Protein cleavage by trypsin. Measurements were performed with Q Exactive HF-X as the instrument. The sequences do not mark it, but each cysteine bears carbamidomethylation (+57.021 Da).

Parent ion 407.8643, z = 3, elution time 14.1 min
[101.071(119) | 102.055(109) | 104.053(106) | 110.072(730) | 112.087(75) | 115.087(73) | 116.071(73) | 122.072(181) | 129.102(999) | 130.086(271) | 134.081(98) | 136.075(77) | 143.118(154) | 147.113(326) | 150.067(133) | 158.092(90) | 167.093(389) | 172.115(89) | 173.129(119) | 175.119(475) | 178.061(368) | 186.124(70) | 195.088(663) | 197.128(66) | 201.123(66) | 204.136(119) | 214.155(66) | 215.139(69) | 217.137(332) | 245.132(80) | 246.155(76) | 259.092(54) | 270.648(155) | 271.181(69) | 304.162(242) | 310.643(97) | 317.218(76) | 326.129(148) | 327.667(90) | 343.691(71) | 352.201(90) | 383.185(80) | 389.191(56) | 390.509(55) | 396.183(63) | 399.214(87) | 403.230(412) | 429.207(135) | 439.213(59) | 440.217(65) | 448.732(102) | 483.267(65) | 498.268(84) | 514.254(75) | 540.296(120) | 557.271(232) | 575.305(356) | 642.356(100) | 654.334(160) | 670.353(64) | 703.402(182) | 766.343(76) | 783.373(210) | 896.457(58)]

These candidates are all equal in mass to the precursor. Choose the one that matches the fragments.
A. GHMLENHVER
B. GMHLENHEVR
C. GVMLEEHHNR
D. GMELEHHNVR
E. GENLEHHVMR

Chosen: A (GHMLENHVER).

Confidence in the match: 99%
Ion assignments:
m/z 175.119: y1+
m/z 304.162: y2+
m/z 403.230: y3+
m/z 540.296: y4+
m/z 270.648: y4++
m/z 654.334: y5+
m/z 327.667: y5++
m/z 783.373: y6+
m/z 896.457: y7+
m/z 448.732: y7++
m/z 514.254: y8++
m/z 195.088: b2+
m/z 326.129: b3+
m/z 439.213: b4+
m/z 158.092: y1-NH3+
m/z 766.343: y6-NH3+
m/z 383.185: y6-H2O++
m/z 440.217: y7-NH3++
m/z 167.093: a2+
m/z 217.137: int ML-CO
m/z 245.132: int ML
m/z 102.055: immonium E
m/z 104.053: immonium M
m/z 110.072: immonium H
m/z 112.087: immonium R-NH3